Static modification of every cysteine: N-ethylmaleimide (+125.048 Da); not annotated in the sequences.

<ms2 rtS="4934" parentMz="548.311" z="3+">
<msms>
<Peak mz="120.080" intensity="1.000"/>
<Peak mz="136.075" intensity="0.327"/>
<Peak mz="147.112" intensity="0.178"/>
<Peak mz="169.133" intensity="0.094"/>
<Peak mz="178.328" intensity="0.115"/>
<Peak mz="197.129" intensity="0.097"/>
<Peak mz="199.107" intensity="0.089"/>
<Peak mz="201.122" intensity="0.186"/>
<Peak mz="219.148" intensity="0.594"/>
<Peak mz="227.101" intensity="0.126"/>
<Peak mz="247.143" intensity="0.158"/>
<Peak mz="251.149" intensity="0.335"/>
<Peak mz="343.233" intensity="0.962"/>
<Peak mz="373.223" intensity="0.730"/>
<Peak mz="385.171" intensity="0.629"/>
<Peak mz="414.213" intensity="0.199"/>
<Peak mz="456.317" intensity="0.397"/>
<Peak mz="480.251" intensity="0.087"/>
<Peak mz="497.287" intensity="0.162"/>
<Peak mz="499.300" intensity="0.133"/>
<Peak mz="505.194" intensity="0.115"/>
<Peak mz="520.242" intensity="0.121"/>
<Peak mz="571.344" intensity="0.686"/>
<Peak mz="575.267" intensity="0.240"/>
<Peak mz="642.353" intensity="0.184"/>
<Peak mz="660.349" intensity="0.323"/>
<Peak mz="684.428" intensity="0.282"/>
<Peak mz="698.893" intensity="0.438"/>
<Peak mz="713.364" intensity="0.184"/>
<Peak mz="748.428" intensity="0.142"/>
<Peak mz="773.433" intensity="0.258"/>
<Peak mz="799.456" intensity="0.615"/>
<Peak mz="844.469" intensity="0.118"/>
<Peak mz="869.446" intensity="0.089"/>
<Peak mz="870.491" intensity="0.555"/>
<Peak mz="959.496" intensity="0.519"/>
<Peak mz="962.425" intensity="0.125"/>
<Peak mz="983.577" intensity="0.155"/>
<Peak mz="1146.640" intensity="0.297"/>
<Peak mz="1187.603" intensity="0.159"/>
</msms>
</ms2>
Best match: FVLHYIADLDIPVK
Reliability: 99%
Competing matches: -
Formula: C80H123N17O20 | Matched intensity: 76% | Bonds covered: 12 of 13 | Stretches of unproven order: P12-V13
Matched peaks: Imm-F = 120.080 | Imm-Y = 136.075 | y1 = 147.112 | PV-28 internal = 169.133 | PV internal = 197.129 | a2 = 219.148 | b2 = 247.143 | LH internal = 251.149 | y3 = 343.233 | LHY internal = 414.213 | y4 = 456.317 | b8^2 = 480.251 | b4 = 497.287 | y5 = 571.344 | y11^2 = 642.353 | b5 = 660.349 | y6 = 684.428 | y12^2 = 698.893 | y13^2 = 748.428 | b6 = 773.433 | y7 = 799.456 | b7 = 844.469 | y8 = 870.491 | b8 = 959.496 | y9 = 983.577 | y10 = 1146.640 | b10 = 1187.603

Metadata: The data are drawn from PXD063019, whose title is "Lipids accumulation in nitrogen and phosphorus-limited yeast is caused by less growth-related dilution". The study covers Yarrowia lipolytica and Rhodotorula toruloides. Sample conditions: strain: IFO0880; material: cells; method: label-free data-dependent acquisition, Orbitrap Fusion Lumos. The sample was digested using trypsin. Fragmented using HCD.